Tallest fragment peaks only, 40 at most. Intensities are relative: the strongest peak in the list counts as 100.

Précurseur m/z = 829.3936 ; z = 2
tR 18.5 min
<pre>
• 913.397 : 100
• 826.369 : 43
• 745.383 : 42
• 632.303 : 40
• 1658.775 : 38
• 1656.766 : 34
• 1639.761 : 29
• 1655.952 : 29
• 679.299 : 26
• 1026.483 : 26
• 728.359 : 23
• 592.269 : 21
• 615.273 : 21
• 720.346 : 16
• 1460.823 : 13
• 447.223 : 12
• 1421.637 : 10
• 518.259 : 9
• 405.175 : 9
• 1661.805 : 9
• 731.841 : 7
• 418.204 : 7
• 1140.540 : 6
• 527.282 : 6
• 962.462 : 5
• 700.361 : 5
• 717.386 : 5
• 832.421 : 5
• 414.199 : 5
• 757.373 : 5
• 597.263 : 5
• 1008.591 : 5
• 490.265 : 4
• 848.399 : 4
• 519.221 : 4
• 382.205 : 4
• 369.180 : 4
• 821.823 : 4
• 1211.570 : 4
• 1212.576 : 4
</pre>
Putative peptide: AFIDANISFSSSNER (confidence 99%)
Modifications: none | Calculated monoisotopic mass: 1656.7744 Da | Precursor error: -1.0 ppm | Bond coverage: 9 of 14 | Taxon: Akkermansia muciniphila
Peak identities: 418.204: y_3+ +NER, 592.269: y_5+ +SS, 679.299: y_6+ +S, 826.369: y_7+ +F, 913.397: y_8+ +S, 1026.483: y_9+ +I, 1140.540: y_10+ +N, 1211.570: y_11+ +A, 720.346: y_13++ +ID, 447.223: b_4+, 518.259: b_5+ +A, 632.303: b_6+ +N, 745.383: b_7+ +I, 832.421: b_8+ +S, 405.175: y_7-NH3++, 615.273: b_6-NH3+, 728.359: b_7-NH3+, 962.462: b_9-NH3+, 490.265: a_5+, 414.199: internal-IDAN, 1212.576: y_11+ 13C

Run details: The sample was sourced from Akkermansia muciniphila ATCC BAA-835. Sample conditions: strain: ATCC BAA-835; treatment: monoculture; medium: BHI base medium; material: cell pellet; time: 24 h. The enzyme used for digestion was trypsin. Instrument of acquisition: timsTOF Pro.